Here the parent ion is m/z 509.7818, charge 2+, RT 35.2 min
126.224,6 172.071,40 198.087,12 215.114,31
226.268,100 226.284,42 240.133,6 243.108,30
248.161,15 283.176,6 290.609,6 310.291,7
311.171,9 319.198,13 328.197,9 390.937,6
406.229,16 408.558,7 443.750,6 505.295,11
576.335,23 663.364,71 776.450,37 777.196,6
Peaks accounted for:
mz,ion
248.161,y2
319.198,y3
406.229,y4
505.295,y5
576.335,y6
663.364,y7
776.450,y8
172.071,b3
243.108,b4
443.750,y10-H2O(2+)
215.114,a4
Peptide call: GGGALSAVSATK
Certainty: very strong
Error: +3.5 ppm; Share of listed intensity explained: 57%; Bonds covered: 8 of 11; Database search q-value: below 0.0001; Protein's organism: Chlamydomonas reinhardtii; Order not fixed by the main ion series: T11-K12

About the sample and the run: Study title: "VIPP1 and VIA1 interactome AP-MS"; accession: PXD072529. Species listed for the study: Synechocystis sp. PCC 6803 and Chlamydomonas reinhardtii. Sample details: extract: co-immunoprecipitation eluate, in-gel trypsin digest. Cleavage enzyme: trypsin. The peptide ions were fragmented by HCD.